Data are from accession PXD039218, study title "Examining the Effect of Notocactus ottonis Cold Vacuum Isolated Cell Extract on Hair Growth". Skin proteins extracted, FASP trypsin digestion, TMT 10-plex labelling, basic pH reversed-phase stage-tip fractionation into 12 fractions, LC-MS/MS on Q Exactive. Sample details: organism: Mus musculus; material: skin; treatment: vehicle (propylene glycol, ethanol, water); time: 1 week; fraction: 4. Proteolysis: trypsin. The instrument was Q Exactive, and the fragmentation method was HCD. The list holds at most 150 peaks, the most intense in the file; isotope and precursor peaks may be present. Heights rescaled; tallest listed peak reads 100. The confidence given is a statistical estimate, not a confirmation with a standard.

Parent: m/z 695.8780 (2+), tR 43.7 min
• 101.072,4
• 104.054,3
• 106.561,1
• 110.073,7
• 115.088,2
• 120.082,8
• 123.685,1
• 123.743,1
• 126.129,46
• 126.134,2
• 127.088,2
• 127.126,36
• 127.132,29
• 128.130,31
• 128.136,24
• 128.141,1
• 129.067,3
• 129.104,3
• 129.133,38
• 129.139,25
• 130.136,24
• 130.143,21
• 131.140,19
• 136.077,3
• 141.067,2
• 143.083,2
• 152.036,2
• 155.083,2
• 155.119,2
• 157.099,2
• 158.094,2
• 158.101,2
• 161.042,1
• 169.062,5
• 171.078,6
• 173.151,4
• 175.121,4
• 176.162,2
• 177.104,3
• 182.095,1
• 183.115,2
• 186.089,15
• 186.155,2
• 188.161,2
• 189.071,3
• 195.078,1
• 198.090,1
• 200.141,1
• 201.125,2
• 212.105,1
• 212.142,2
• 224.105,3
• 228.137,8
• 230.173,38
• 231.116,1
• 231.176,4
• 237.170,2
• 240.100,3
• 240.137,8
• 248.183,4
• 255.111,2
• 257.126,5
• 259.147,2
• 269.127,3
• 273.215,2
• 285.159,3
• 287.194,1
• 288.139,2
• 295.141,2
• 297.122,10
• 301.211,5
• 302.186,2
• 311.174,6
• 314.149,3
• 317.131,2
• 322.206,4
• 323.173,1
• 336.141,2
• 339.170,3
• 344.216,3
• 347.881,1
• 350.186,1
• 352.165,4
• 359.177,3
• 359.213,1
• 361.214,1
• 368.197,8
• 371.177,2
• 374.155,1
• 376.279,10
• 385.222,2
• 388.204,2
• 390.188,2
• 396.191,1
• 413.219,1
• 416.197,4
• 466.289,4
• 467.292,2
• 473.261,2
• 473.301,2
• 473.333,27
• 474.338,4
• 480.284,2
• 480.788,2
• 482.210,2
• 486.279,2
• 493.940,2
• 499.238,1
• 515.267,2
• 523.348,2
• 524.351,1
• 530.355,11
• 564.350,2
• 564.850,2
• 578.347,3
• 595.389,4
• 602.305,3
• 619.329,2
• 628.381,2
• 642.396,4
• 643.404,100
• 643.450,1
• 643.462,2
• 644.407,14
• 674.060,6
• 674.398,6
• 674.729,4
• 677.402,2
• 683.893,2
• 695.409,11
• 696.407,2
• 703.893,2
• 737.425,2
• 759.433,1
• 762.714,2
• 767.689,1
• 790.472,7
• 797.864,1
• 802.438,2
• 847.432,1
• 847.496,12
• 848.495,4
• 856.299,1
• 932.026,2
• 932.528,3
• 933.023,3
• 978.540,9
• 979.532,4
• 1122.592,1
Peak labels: 376.279 (y1 +K(tmt)), 473.333 (y2 +P), 530.355 (y3 +G), 643.404 (y4 +P(ox)), 790.472 (y5 +F), 847.496 (y6 +G), 978.540 (y7 +M), 186.089 (b2 +GQ), 257.126 (b3 +A), 314.149 (b4 +G), 413.219 (b5 +V), 169.062 (b2-NH3), 240.100 (b3-NH3), 297.122 (b4-NH3), 396.191 (b5-NH3), 158.094 (a2), 385.222 (a5), 127.088 (GP-CO internal), 129.067 (AG internal), 129.104 (GV-CO internal), 143.083 (P(ox)G-CO internal), 155.083 (GP internal), 157.099 (GV internal), 171.078 (P(ox)G internal), 189.071 (MG internal), 228.137 (AGV internal), 288.139 (GVM internal), 336.141 (MGF internal), 359.177 (AGVM internal), 101.072 (Imm-Q), 104.054 (Imm-M), 120.082 (Imm-F), 230.173 (intact tag), 126.129 (reporter ion), 126.134 (reporter ion), 127.126 (reporter ion), 127.132 (reporter ion), 128.130 (reporter ion), 128.136 (reporter ion), 128.141 (reporter ion), 129.133 (reporter ion), 129.139 (reporter ion), 130.136 (reporter ion), 130.143 (reporter ion), 131.140 (reporter ion), 231.176 (intact tag isotope), 474.338 (y2 isotope), 644.407 (y4 isotope), 848.495 (y6 isotope)
Rank 1: GQAGVMGFP(ox)GPK(tmt)
Conf.: 99%
Not ruled out: none
Modified residues: oxidation on P9 and a TMT 6/10/11-plex tag on K12
Monoisotopic mass: 1389.7278 Da
Precursor error: +9.8 ppm
Bonds covered: 10 of 11
Observed mass: 1389.741 Da